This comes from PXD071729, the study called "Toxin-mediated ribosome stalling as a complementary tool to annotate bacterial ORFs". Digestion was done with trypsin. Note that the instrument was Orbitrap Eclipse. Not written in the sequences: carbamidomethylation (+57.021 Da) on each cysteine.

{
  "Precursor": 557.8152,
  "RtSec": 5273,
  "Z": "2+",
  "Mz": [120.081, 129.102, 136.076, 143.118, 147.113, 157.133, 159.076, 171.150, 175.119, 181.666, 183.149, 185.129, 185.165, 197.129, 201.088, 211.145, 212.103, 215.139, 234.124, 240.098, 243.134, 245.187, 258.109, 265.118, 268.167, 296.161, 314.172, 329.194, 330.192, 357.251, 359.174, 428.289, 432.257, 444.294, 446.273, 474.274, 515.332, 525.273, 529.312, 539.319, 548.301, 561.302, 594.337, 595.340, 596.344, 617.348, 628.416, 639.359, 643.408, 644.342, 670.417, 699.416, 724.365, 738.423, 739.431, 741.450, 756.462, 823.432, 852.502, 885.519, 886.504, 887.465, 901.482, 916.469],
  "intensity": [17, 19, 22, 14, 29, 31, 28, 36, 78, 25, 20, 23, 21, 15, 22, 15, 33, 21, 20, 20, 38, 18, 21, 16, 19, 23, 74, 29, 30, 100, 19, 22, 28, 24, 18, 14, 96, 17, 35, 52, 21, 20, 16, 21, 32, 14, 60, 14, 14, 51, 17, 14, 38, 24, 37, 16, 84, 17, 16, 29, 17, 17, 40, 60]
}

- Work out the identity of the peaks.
  y1 +R	175.119
y4 +AVV	444.294
y5 +A	515.332
y6 +I	628.416
y8 +EQ	885.519
b2 +AS	159.076
b3-H2O	212.103
b8-H2O	724.365
b9-H2O	823.432

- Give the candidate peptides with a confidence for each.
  {"ASAEQIAAVVR": "99%"}

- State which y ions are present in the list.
  y1, y4, y5, y6 and y8.

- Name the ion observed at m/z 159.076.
  m/z: 159.076 | Ion: b2 | Description: the first 2 residues (AS), charge 1+

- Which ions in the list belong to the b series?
  b2.

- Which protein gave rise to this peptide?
  Uncharacterized protein Rv0502 (Rv0502, P9WKT1), residues 48 to 58.